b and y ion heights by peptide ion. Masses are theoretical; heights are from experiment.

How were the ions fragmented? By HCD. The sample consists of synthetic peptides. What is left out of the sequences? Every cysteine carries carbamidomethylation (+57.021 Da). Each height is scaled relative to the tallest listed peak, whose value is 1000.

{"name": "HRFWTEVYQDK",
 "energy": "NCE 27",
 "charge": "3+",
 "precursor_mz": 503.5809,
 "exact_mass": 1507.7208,
 "mz": [147.113, 147.587, 262.140, 277.134, 294.167, 314.161, 326.669, 364.685, 390.198, 391.190, 429.206, 441.236, 478.741, 553.262, 560.272, 624.301, 627.315, 652.330, 681.815, 686.338, 728.363, 781.373, 857.405, 882.420, 956.474, 1119.537],
 "intensity": [378, 44, 400, 111, 178, 200, 111, 467, 200, 67, 1000, 111, 667, 1000, 200, 156, 244, 755, 311, 200, 133, 556, 467, 200, 378, 156],
 "ion": ["y1", "b2 2+", "y2", "y4 2+", "b2", "b4 2+", "y5 2+", "b5 2+", "y3", "y6 2+", "b6 2+", "b3", "b7 2+", "y4", "b8 2+", "b9 2+", "b4", "y5", "b10 2+", "y10 2+", "b5", "y6", "b6", "y7", "b7", "b8"]}

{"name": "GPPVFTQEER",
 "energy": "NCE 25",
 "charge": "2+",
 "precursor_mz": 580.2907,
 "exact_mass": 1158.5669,
 "mz": [155.081, 175.119, 252.134, 304.162, 351.203, 433.204, 498.271, 503.254, 551.780, 561.263, 599.319, 662.310, 809.379, 908.447, 1005.500],
 "intensity": [400, 20, 140, 30, 100, 20, 80, 140, 120, 50, 20, 200, 360, 140, 1000],
 "ion": ["b2", "y1", "b3", "y2", "b4", "y3", "b5", "y8 2+", "y9 2+", "y4", "b6", "y5", "y6", "y7", "y8"]}

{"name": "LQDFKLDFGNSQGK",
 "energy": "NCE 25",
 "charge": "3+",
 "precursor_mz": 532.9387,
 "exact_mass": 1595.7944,
 "mz": [204.134, 242.150, 357.177, 369.182, 419.225, 430.729, 532.774, 533.268, 547.285, 590.289, 620.820, 678.333, 737.358, 742.362, 852.385, 860.451, 965.469],
 "intensity": [20, 230, 30, 20, 20, 30, 10, 600, 60, 100, 160, 1000, 70, 280, 50, 10, 40],
 "ion": ["y2", "b2", "b3", "y7 2+", "y4", "b7 2+", "b9 2+", "y5", "y10 2+", "y6", "y11 2+", "y12 2+", "y7", "y13 2+", "y8", "b7", "y9"]}

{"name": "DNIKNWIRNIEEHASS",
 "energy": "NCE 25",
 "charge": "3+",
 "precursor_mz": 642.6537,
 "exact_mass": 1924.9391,
 "mz": [106.050, 193.082, 230.077, 264.119, 343.161, 401.178, 520.785, 521.749, 577.807, 578.291, 634.349, 698.870, 728.352, 763.392, 792.400, 831.921, 848.942, 867.440, 910.956],
 "intensity": [385, 308, 538, 115, 192, 115, 115, 115, 77, 154, 385, 346, 385, 808, 808, 1000, 308, 269, 192],
 "ion": ["y1", "y2", "b2", "y3", "b3", "y4", "b8 2+", "y9 2+", "b9 2+", "y10 2+", "b10 2+", "b11 2+", "y12 2+", "b12 2+", "y13 2+", "b13 2+", "y14 2+", "b14 2+", "b15 2+"]}